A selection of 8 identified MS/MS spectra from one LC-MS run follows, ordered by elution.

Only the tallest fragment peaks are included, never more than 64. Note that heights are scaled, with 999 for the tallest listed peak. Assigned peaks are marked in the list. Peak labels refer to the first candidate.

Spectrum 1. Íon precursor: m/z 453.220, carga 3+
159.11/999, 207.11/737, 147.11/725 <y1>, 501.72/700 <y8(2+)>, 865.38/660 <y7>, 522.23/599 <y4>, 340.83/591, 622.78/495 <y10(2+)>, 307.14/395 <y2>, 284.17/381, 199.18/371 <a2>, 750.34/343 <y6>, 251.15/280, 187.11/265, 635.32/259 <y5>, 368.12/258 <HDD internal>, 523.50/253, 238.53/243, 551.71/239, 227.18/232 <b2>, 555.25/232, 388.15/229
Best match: ILEHDDITNC(cam)K
Certainty: confident, 99%
Calculated monoisotopic mass: 1356.6344 Da
Observed mass: 1356.638 Da
Order not shown by the fragments: T8-N9

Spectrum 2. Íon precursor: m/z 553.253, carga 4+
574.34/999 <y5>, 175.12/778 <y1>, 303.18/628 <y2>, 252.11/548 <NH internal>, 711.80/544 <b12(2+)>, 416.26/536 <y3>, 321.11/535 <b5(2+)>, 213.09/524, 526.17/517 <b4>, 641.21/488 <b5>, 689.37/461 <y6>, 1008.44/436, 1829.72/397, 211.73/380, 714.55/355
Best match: C(cam)NHNDVMVNHSNVDGTIQR
Certainty: fairly confident, 90%
Calculated monoisotopic mass: 2208.9753 Da
Observed mass: 2208.983 Da
Order not shown by the fragments: C1-N4, V6-N12, G15-T16

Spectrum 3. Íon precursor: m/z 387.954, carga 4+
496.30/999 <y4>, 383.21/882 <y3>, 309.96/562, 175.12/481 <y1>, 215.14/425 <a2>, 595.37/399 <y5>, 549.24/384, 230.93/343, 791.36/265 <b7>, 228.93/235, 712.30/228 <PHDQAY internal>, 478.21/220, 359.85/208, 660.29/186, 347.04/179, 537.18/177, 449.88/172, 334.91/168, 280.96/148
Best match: IEPHDQAYVIAHR
Certainty: fairly confident, 90%
Calculated monoisotopic mass: 1547.7845 Da
Observed mass: 1547.787 Da
Order not shown by the fragments: I1-A7, A11-H12

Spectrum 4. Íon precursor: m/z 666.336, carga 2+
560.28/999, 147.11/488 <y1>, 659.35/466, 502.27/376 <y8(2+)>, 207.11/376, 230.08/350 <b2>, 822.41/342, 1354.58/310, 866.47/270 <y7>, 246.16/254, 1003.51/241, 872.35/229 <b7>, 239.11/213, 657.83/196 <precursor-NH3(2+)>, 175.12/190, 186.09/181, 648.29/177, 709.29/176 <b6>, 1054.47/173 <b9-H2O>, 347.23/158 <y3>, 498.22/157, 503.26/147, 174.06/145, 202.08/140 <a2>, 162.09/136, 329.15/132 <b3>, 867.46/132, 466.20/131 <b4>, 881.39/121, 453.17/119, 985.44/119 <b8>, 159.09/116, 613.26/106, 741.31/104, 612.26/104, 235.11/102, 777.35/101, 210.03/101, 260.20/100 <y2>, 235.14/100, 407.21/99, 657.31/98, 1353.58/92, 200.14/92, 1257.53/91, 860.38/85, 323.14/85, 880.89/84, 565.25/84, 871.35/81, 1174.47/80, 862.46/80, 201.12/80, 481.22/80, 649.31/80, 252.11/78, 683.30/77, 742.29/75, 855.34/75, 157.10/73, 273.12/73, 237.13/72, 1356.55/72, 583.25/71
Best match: NDVHNEYISIK
Certainty: confident, 99%
Calculated monoisotopic mass: 1330.6517 Da
Observed mass: 1330.657 Da
Order not shown by the fragments: N1-D2, N5-E6
Apparently also in the isolation window: FSPATHPSEGLEENYC(cam)R (3+, m/z 665.30): 175.12 -> y1, 235.11 -> b2, 498.22 -> y3, 612.26 -> y4, 741.31 -> y5, 1353.58 -> y11

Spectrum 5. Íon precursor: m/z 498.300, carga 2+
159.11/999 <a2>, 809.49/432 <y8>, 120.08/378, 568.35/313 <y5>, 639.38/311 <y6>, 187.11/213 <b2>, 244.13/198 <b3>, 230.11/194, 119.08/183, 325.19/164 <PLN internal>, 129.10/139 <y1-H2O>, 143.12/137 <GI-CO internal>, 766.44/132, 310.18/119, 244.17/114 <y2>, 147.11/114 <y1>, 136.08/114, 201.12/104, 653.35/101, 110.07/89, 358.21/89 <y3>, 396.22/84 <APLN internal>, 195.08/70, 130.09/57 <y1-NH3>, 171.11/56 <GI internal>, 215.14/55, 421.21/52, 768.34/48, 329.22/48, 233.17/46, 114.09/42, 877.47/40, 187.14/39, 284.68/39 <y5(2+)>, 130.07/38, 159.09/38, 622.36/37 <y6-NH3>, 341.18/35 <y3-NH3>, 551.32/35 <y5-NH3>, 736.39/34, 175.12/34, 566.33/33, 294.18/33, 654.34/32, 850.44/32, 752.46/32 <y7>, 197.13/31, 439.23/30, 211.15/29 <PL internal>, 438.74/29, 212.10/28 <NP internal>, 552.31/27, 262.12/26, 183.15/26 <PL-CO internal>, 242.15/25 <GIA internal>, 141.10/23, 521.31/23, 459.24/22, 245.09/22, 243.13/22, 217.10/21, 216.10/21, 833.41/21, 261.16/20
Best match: SVGIAPLNPK
Certainty: fairly confident, 90%
Calculated monoisotopic mass: 994.5811 Da
Observed mass: 994.585 Da
Order not shown by the fragments: S1-V2, P6-L7

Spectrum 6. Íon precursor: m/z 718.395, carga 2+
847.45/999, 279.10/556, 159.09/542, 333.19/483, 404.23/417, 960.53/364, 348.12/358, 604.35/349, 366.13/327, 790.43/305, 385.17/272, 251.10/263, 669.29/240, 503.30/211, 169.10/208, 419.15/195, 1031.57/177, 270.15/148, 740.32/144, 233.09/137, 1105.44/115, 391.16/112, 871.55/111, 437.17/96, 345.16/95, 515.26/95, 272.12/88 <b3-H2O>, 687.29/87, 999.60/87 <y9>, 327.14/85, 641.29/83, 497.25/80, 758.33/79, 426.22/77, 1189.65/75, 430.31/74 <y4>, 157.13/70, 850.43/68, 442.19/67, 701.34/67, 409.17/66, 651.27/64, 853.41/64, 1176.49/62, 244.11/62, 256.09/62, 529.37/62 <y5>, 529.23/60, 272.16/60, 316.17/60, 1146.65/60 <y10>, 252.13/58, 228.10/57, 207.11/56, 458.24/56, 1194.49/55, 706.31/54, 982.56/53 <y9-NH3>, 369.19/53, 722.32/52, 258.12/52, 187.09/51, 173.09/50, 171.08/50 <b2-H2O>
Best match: TSTFQNEVVGLLK
Certainty: fairly confident, 90%
Calculated monoisotopic mass: 1434.7718 Da
Observed mass: 1434.775 Da
Order not shown by the fragments: T1-T3, Q5-V8, G10-K13
Apparently also in the isolation window: YDSAPATDGSGTALGWTVAWK (3+, m/z 718.68): 279.10 -> b2, 333.19 -> y2, 366.13 -> b3, 404.23 -> y3, 437.17 -> b4, 503.30 -> y4, 604.35 -> y5, 706.31 -> b7, 790.43 -> y6, 847.45 -> y7, 960.53 -> y8, 1031.57 -> y9, 1194.49 -> b13

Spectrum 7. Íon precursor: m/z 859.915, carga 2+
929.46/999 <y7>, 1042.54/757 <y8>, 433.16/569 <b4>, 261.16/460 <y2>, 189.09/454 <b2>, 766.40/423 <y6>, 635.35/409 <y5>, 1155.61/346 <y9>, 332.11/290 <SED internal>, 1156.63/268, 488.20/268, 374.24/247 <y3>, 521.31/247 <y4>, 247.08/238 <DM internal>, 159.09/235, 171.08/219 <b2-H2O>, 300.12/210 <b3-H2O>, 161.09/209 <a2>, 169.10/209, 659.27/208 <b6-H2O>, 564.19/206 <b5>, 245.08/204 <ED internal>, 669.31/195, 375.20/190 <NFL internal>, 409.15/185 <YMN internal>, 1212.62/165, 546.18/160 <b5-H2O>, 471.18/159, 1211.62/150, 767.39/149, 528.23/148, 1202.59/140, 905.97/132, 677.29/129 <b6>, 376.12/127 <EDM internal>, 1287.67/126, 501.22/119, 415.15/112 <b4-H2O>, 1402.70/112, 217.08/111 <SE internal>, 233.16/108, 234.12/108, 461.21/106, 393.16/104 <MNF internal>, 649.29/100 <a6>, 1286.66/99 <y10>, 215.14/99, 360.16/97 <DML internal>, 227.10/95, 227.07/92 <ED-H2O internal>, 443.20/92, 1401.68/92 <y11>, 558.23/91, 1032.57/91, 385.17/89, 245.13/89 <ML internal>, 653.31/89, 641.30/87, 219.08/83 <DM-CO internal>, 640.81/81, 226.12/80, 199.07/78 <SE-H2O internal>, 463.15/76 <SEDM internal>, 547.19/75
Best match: TSEDMLIYMNFLNK
Certainty: confident, 99%
Calculated monoisotopic mass: 1717.8055 Da
Observed mass: 1717.815 Da
Order not shown by the fragments: T1-S2, N13-K14

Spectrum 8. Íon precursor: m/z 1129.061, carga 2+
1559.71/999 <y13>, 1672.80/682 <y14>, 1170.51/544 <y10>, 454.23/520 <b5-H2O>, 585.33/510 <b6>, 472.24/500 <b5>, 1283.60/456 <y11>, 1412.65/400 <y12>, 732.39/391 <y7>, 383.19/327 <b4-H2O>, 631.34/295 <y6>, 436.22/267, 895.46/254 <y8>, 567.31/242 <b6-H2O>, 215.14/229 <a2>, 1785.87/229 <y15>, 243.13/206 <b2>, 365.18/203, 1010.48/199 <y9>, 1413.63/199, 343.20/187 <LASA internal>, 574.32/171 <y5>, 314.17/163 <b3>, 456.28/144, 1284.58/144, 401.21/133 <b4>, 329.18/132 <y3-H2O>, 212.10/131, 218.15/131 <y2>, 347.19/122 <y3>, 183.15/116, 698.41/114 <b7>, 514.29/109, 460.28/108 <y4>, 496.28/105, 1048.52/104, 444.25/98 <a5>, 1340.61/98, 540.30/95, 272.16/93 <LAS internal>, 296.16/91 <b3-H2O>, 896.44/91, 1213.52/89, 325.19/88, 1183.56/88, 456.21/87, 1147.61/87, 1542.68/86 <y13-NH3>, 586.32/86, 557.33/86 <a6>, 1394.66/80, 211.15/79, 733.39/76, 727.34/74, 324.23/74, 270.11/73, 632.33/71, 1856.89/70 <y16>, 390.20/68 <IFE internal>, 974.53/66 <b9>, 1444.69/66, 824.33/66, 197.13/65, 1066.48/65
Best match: ELASAIIFEIC(cam)DYTGNIEAK
Certainty: confident, 99%
Calculated monoisotopic mass: 2256.0984 Da
Observed mass: 2256.107 Da
Order not shown by the fragments: E1-L2, A19-K20

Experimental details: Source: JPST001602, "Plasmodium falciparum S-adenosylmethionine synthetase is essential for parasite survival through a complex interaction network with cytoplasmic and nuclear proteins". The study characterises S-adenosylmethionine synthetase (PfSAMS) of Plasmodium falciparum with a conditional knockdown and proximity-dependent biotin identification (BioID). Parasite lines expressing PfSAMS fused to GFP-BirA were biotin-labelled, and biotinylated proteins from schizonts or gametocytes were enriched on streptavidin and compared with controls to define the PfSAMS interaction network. The protein sample was treated with trypsin for digestion. Fragmentation method: HCD.